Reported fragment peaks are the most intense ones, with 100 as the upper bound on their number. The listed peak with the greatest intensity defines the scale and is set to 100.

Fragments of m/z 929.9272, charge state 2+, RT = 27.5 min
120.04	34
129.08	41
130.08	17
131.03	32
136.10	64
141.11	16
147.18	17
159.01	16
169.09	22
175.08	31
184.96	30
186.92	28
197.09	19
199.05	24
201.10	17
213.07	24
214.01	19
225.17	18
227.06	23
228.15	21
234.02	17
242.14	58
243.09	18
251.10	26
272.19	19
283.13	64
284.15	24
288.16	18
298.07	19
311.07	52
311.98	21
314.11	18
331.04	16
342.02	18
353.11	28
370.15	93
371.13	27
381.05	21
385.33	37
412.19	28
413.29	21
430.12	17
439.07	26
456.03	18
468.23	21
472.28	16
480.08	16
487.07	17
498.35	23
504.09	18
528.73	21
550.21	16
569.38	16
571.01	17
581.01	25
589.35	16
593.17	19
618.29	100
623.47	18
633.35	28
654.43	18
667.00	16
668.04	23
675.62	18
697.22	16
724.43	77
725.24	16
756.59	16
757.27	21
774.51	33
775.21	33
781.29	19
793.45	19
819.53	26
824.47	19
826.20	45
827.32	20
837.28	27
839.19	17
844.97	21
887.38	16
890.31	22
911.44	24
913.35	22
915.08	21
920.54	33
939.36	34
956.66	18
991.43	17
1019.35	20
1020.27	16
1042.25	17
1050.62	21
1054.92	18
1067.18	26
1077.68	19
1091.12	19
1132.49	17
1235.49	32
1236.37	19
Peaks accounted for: y1+ +R at 175.08; y3+ +YT at 439.07; y5+ +EE at 697.22; y6+ +E at 826.20; y7+ +L at 939.36; y10+ +PAQ at 1235.49; y10++ at 618.29; y12++ +PD at 724.43; b2+ +FY at 311.07; b3+ +T at 412.19; y4-H2O+ at 550.21; a2+ at 283.13; imm(Y) at 136.10; y6+ iso1 at 827.32; y10+ iso1 at 1236.37
Ranking:
  FYTPDPAQLEEEYTR | 0.99
Mods: none
Theoretical neutral mass: 1857.8421 Da
Precursor error: -1.2 ppm
Share of listed intensity explained: 25%
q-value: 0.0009
Protein match: Moesin/ezrin/radixin homolog 1 (Cdep, A8JQT5)
Protein positions: 150-164
Protein's organism: Drosophila melanogaster
Neutral mass: 1857.840 Da

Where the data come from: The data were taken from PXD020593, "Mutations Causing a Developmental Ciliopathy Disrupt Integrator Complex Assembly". Species in the dataset: Drosophila melanogaster and Homo sapiens. Sample details: strain: S2. The protease used was trypsin. Spectra were acquired on Orbitrap Fusion. MS2 resolution: low (0.5 m/z tolerance).